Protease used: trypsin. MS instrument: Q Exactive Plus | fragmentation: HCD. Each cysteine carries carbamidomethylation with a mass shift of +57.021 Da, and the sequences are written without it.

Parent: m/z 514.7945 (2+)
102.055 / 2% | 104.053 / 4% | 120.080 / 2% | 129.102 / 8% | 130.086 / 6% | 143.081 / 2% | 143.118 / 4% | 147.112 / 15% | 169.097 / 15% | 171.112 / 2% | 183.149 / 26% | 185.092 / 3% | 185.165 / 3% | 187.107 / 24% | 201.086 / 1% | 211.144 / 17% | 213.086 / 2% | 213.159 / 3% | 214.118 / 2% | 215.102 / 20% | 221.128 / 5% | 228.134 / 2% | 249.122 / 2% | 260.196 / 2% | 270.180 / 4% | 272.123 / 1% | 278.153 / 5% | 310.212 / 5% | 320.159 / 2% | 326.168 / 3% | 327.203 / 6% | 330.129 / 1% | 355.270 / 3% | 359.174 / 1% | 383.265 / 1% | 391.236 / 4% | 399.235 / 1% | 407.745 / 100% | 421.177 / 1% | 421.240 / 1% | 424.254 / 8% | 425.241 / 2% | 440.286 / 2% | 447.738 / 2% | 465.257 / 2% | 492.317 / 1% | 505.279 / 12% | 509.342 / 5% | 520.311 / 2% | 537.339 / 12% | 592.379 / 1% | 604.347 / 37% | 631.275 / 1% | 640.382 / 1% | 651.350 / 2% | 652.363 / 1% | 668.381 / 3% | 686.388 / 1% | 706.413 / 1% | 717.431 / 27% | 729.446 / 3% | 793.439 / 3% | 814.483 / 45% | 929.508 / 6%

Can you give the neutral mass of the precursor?
1027.574 Da, i.e. (m/z − 1.00728) × 2.

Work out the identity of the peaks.
| m/z | ion |
|---|---|
| 147.112 | y1 +K |
| 278.153 | y2 +M |
| 391.236 | y3 +L |
| 505.279 | y4 +N |
| 604.347 | y5 +V |
| 717.431 | y6 +L |
| 814.483 | y7 +P |
| 407.745 | y7^2+ |
| 929.508 | y8 +D |
| 465.257 | y8^2+ |
| 215.102 | b2 +VD |
| 425.241 | b4 +PL |
| 129.102 | y1-H2O |
| 130.086 | y1-NH3 |
| 399.235 | y7-NH3^2+ |
| 187.107 | a2 |
| 183.149 | int. PL-CO |
| 185.092 | int. DP-CO |
| 185.165 | int. LV-CO |
| 211.144 | int. PL |
| 213.086 | int. DP |
| 213.159 | int. LV |
| 214.118 | int. VN |
| 228.134 | int. NL |
| 310.212 | int. PLV |
| 326.168 | int. DPL |
| 327.203 | int. LVN |
| 359.174 | int. NLM |
| 424.254 | int. PLVN |
| 440.286 | int. LVNL |
| 537.339 | int. PLVNL |
| 668.381 | int. PLVNLM |
| 104.053 | Imm-M |

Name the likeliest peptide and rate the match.
VDPLVNLMK 99%